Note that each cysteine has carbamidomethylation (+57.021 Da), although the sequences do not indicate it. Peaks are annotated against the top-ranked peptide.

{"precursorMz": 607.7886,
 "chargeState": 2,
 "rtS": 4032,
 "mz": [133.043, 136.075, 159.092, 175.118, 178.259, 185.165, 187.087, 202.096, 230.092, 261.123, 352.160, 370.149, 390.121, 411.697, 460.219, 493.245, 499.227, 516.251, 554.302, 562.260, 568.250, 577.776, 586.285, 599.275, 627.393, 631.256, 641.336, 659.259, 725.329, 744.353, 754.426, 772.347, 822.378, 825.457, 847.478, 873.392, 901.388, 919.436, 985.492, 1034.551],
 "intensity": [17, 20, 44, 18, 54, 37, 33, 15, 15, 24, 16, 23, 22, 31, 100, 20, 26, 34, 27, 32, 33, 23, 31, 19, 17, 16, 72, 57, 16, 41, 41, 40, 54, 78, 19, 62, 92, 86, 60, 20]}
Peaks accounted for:
133.043	immonium C(cam)
159.092	immonium W
175.118	y1
202.096	a1
230.092	b1
390.121	b2
493.245	y8^2+
554.302	y4
599.275	p-NH3^2+
641.336	y5
754.426	y6
825.457	y7
985.492	y8
Top hit: (carb)-WCALSHLER
Confidence: good
Also possible: none in contention
Modifications: carbamylation on the N-terminus; Share of listed intensity explained: 30%; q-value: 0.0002; Observed mass: 1213.563 Da

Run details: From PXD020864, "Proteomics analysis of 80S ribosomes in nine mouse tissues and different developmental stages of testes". The sample originates from Mus musculus. Sample conditions: material: liver; time: adult; extract: 80S ribosome (monosome) proteins. For digestion, trypsin was used. Fragmentation by HCD; spectra measured on Orbitrap Fusion Lumos.